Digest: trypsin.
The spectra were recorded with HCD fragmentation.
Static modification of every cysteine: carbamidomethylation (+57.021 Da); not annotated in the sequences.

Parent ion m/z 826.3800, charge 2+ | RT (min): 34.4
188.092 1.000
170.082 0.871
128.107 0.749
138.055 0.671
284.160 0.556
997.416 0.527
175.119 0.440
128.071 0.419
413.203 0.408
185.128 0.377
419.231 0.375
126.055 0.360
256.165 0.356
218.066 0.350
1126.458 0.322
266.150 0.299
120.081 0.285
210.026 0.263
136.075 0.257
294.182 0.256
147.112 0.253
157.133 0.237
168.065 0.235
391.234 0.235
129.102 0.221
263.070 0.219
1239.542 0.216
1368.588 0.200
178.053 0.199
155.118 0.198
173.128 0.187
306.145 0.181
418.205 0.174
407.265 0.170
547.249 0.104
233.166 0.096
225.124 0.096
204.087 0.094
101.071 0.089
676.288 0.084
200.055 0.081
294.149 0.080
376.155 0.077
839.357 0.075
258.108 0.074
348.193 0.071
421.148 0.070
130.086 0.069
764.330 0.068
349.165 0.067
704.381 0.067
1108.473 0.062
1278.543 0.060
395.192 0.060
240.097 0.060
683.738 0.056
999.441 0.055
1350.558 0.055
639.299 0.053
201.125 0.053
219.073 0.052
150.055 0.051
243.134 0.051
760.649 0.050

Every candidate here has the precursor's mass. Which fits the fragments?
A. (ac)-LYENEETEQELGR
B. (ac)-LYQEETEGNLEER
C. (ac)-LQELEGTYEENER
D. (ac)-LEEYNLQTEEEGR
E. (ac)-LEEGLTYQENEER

Candidate C. How many b and y ions does each candidate match? 1 for A, 1 for B, 11 for C, 1 for D and 3 for E.

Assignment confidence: 0.99
Ion assignments: imm(Q) 101.071; a1+ 128.107; imm(Y) 136.075; y1+ 175.119; a2+ 256.165; b2-H2O+ 266.150; b2+ 284.160; b3-H2O+ 395.192; b3+ 413.203; y3+ 418.205; y4+ 547.249; y5+ 676.288; y6+ 839.357; y8+ 997.416; y9-H2O+ 1108.473; y9+ 1126.458; y10+ 1239.542; y11-H2O+ 1350.558; y11+ 1368.588